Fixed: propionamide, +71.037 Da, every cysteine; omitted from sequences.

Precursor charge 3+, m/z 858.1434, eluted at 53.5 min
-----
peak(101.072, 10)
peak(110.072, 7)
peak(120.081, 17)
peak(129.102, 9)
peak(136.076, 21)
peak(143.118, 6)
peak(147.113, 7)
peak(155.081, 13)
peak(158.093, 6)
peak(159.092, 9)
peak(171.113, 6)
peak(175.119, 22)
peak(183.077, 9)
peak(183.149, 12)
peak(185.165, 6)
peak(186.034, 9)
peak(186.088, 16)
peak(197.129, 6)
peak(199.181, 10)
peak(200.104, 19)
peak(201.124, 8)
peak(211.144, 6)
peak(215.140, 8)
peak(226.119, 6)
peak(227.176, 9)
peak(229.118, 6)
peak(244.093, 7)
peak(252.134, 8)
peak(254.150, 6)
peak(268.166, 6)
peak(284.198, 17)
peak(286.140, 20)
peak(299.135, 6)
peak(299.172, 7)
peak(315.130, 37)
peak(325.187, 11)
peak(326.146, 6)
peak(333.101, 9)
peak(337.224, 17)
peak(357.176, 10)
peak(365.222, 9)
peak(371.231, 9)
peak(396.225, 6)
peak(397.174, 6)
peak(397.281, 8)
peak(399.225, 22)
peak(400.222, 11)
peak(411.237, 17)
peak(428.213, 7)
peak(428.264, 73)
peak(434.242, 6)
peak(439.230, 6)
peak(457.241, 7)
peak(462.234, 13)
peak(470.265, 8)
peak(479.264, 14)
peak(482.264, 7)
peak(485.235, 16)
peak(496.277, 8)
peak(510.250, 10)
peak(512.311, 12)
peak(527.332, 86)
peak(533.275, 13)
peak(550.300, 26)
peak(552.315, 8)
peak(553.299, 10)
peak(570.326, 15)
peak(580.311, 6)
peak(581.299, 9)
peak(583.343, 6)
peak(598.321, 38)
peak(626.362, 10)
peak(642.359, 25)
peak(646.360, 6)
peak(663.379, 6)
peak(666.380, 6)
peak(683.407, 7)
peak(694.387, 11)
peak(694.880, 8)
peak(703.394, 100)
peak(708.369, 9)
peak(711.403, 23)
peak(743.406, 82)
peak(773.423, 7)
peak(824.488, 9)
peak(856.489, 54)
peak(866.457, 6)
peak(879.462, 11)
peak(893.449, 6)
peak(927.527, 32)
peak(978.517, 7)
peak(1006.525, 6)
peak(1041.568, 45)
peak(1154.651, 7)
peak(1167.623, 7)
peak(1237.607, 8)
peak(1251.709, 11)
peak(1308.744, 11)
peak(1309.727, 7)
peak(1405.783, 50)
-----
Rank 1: AQDLGIIIGQGTPGPLNAITDVPGVR (confident, 99%)
Chemical formula: C113H190N32O36 | Calculated monoisotopic mass: 2571.4021 Da | Precursor error: +2.5 ppm | Matched intensity: 77% | Bond coverage: 18 of 25 | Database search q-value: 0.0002 | Neutral mass: 2571.408 Da
Marked peaks:
* 175.119 = y1
* 428.264 = y4
* 527.332 = y5
* 642.359 = y6
* 743.406 = y7
* 856.489 = y8
* 927.527 = y9
* 1041.568 = y10
* 1154.651 = y11
* 1251.709 = y12
* 626.362 = y12^2
* 1405.783 = y14
* 703.394 = y14^2
* 200.104 = b2
* 315.130 = b3
* 428.213 = b4
* 485.235 = b5
* 598.321 = b6
* 711.403 = b7
* 824.488 = b8
* 158.093 = y1-NH3
* 411.237 = y4-NH3
* 646.360 = y13-NH3^2
* 694.880 = y14-NH3^2
* 773.423 = y16-H2O^2
* 866.457 = y18-NH3^2
* 183.077 = b2-NH3
* 580.311 = b6-H2O
* 581.299 = b6-NH3
* 400.222 = a4
* 457.241 = a5
* 570.326 = a6
* 683.407 = a7
* 143.118 = int LG-CO
* 155.081 = int PG
* 171.113 = int LG
* 183.149 = int PL-CO
* 186.088 = int GQ
* 197.129 = int VP
* 199.181 = int II-CO
* 201.124 = int DL-CO
* 211.144 = int PL
* 215.140 = int IT
* 227.176 = int II
* 229.118 = int DL
* 244.093 = int QD
* 252.134 = int PGP
* 254.150 = int VPG
* 268.166 = int GPL
* 284.198 = int LGI
* 286.140 = int DLG
* 299.172 = int IGQ
* 325.187 = int PLN
* 357.176 = int QDL
* 365.222 = int PGPL
* 396.225 = int PLNA
* 397.281 = int LGII
* 399.225 = int DLGI
* 479.264 = int PGPLN
* 550.300 = int PGPLNA
* 101.072 = immonium Q

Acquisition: Proteolytic enzyme: trypsin. Tandem mass spectra were obtained on Q Exactive.